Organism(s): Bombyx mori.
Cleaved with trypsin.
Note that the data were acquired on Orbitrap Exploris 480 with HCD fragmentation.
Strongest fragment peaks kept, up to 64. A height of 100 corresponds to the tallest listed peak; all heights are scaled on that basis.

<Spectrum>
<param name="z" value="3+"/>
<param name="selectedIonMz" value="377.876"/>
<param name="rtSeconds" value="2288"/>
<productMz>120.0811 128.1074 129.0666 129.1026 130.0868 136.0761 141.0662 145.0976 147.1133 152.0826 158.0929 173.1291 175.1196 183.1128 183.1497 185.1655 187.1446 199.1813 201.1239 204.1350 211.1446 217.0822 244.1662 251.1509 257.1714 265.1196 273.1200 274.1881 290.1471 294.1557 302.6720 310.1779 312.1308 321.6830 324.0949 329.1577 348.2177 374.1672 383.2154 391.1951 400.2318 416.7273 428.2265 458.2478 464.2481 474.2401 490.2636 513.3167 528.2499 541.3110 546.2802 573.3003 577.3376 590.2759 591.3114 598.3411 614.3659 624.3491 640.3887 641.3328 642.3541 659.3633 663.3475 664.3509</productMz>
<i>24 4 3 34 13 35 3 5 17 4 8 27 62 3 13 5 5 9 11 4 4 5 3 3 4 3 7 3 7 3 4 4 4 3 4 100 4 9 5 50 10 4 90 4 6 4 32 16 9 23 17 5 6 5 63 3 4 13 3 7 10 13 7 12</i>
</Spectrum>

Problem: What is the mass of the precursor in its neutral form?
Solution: With 1.00728 as the proton mass, (m/z − 1.00728) × 3 = 1130.606 Da.

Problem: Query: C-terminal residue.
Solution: Arginine (R)

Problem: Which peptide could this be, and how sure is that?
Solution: RGDVITVTDR 99%

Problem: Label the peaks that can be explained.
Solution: b3 = 329.1577; b4 = 428.2265; y5 = 591.3114; y1 = 175.1196; y3 = 391.1951; y4 = 490.2636; int. TV-28 = 173.1291; b5 = 541.3110; a5 = 513.3167; b6-18 = 624.3491; int. TV = 201.1239; b6 = 642.3541; a4 = 400.2318; y3-17 = 374.1672; y1-17 = 158.0929; y2 = 290.1471; y2-17 = 273.1200; int. TD = 217.0822; y5-18 = 573.3003; a6 = 614.3659; b3-17 = 312.1308; int. TV-18 = 183.1128; b6^2 = 321.6830

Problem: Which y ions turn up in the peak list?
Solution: y1, y2, y3, y4 and y5.

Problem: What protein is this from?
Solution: DRK (DRK, F2XHI6), residues 175 to 184.

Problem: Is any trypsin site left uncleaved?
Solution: Count: 1. Location: after R1.